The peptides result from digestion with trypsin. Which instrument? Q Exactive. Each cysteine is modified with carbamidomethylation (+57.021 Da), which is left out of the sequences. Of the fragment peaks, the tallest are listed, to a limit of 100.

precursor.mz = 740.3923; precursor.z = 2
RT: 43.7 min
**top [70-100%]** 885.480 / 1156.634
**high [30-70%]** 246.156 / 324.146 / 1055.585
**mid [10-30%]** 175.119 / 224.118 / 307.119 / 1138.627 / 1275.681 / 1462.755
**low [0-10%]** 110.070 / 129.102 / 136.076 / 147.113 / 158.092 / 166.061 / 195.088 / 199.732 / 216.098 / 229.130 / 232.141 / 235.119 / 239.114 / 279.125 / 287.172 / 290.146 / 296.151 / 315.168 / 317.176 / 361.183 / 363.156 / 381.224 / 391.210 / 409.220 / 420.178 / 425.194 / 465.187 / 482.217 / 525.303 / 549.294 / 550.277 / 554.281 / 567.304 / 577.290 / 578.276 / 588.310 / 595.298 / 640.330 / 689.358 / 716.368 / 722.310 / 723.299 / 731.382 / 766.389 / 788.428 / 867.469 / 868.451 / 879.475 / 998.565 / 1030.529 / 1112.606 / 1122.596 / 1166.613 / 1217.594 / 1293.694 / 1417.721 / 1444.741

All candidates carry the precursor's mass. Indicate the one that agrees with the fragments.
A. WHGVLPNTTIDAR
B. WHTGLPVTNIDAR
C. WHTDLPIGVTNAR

B fits best. Count of matched b and y ions: 6 for A, 15 for B and 7 for C.

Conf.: almost certain
Peak annotations: 175.119 (y1); 246.156 (y2); 361.183 (y3); 588.310 (y5); 689.358 (y6); 788.428 (y7); 885.480 (y8); 998.565 (y9); 1055.585 (y10); 1156.634 (y11); 1293.694 (y12); 324.146 (b2); 425.194 (b3); 482.217 (b4); 595.298 (b5); 158.092 (y1-NH3); 229.130 (y2-NH3); 867.469 (y8-H2O); 868.451 (y8-NH3); 1138.627 (y11-H2O); 1275.681 (y12-H2O); 577.290 (b5-H2O); 1217.594 (b11-NH3); 296.151 (a2); 567.304 (a5); 731.382 (precursor-H2O++); 216.098 (internal TN); 239.114 (internal HT); 315.168 (internal VTN); 409.220 (internal HTGL); 525.303 (internal PVTNI); 640.330 (internal PVTNID); 110.070 (immonium H)